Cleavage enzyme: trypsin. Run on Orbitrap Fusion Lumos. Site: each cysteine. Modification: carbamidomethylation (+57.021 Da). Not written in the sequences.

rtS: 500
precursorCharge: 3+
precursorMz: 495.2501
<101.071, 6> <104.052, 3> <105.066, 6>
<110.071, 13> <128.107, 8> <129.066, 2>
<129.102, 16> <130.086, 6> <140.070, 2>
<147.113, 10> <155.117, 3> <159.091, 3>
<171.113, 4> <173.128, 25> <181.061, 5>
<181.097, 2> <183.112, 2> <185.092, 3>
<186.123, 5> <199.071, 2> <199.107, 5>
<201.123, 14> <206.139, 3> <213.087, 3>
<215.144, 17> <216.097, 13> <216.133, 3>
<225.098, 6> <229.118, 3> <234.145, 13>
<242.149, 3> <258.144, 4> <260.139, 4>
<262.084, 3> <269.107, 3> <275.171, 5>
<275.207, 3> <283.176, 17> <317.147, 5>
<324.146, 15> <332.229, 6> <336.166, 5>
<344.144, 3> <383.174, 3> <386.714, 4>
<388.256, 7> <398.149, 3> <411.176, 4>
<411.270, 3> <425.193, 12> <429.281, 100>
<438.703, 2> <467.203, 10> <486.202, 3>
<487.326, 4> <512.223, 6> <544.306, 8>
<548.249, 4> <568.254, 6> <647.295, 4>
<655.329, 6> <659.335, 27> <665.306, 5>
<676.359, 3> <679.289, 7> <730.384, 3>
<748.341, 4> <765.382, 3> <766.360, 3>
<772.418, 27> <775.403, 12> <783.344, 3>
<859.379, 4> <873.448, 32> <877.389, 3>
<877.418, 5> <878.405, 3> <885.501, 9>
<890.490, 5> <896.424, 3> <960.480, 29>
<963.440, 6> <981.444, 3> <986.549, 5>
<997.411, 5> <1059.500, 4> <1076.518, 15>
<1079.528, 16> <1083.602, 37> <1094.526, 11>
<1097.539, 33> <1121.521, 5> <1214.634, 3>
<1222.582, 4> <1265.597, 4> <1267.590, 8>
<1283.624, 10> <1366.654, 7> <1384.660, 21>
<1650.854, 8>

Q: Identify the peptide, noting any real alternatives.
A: VTWHSPCEVLQK - near certain, 99%

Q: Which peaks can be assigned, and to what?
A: 1097.539: y9+, 873.448: y7+, 960.480: y8+, 173.128: a2+, 1384.660: y11+, 129.102: y1-H2O+, 1079.528: y9-H2O+, 201.123: b2+, 110.071: immonium H, 425.193: internal TWH, 147.113: y1+, 1283.624: y10+, 1366.654: y11-H2O+, 388.256: y3+, 101.071: immonium Q, 512.223: internal TWHS, 130.086: y1-NH3+, 275.171: y2+, 997.411: b8+, 1265.597: y10-H2O+, 258.144: y2-NH3+, 487.326: y4+, 411.176: internal WHS, 486.202: internal PCEV, 159.091: immonium W, 183.112: b2-H2O+
Apparently also in the isolation window: LSQTPTHMPTILDDPGKK [z=4] - 275.207: y2+, 332.229: y3+, 429.281: y4+, 544.306: y5+, 659.335: y6+, 765.382: b7+, 772.418: y7+, 885.501: y8+, 896.424: b8+, 986.549: y9+, 1083.602: y10+, 1094.526: b10+, 1650.854: y15+